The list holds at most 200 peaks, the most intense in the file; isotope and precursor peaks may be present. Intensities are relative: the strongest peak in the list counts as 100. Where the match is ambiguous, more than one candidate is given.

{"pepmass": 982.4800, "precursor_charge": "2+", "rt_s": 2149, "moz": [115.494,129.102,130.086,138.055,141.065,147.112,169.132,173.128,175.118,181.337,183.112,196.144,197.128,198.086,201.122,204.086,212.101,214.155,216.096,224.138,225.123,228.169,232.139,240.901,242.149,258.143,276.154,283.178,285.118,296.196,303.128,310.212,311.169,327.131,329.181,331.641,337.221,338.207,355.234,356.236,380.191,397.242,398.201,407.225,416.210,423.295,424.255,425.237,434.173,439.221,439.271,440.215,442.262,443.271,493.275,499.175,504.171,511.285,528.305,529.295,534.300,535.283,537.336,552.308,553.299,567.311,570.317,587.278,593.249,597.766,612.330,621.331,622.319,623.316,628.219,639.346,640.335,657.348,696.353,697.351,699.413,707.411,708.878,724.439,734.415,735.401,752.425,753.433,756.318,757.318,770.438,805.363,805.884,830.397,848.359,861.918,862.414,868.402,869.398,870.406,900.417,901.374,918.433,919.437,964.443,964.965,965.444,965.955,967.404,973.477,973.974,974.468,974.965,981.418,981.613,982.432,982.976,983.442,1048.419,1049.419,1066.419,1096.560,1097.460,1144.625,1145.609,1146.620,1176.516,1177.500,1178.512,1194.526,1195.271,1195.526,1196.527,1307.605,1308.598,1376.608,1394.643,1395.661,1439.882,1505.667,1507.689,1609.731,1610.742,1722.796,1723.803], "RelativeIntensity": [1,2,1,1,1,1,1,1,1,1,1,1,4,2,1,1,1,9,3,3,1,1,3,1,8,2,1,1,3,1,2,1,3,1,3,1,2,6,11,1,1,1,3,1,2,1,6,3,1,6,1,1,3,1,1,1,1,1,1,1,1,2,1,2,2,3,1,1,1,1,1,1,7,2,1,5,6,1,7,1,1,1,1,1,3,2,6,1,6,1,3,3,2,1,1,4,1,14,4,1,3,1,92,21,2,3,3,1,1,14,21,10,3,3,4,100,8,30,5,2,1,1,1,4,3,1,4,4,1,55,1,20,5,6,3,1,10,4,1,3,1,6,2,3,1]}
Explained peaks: 147.112: y1 +K | 276.154: y2 +E | 439.221: y3 +Y | 567.311: y4 +K | 696.353: y5 +E | 868.402: y7 +GD | 1097.460: y9 +ND | 1194.526: y10 +P | 597.766: y10^2 | 1307.605: y11 +L | 1394.643: y12 +S | 1609.731: y14 +SQ | 805.363: y14^2 | 1722.796: y15 +L | 861.918: y15^2 | 242.149: b2 +QL | 355.234: b3 +L | 442.262: b4 +S | 570.317: b5 +Q | 657.348: b6 +S | 770.438: b7 +L | 1096.560: b10 +PND | 129.102: y1-H2O | 130.086: y1-NH3 | 258.143: y2-H2O | 1176.516: y10-H2O | 1177.500: y10-NH3 | 1376.608: y12-H2O | 1505.667: y13-NH3 | 224.138: b2-H2O | 225.123: b2-NH3 | 337.221: b3-H2O | 338.207: b3-NH3 | 424.255: b4-H2O | 425.237: b4-NH3 | 552.308: b5-H2O | 553.299: b5-NH3 | 639.346: b6-H2O | 640.335: b6-NH3 | 752.425: b7-H2O | 900.417: b16-H2O^2 | 214.155: a2 | 973.477: p-H2O^2 | 973.974: p-NH3^2 | 173.128: LS-CO internal | 183.112: LS-H2O internal | 198.086: SQ-H2O internal | 201.122: LS internal | 212.101: PN internal | 216.096: SQ internal | 285.118: SQS-H2O internal | 303.128: SQS internal | 311.169: LSQ-H2O internal | 327.131: PND internal | 329.181: LSQ internal | 416.210: LSQS internal | 440.215: LPND internal | 499.175: PNDGD internal | 628.219: PNDGDE internal | 356.236: b3 M+1 | 697.351: y5 M+1 | 753.433: b7-H2O M+1 | 862.414: y15^2 M+1 | 869.398: y7 M+1 | 870.406: y7 M+2 | 974.468: p-NH3^2 M+1 | 974.965: p-NH3^2 M+2 | 1178.512: y10-NH3 M+1 | 1195.526: y10 M+1 | 1196.527: y10 M+2 | 1308.598: y11 M+1 | 1610.742: y14 M+1 | 1723.803: y15 M+1
Matches:
- QLLSQSLPNDGDEKYEK, probability 99%
Elemental formula: C84H134N22O32; Calculated mass: 1962.9535 Da; Share of listed intensity explained: 48%; Cleavages seen: 13 of 16; Protein's organism: Homo sapiens

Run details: This one is from Homo sapiens. Fragment ions were generated by HCD.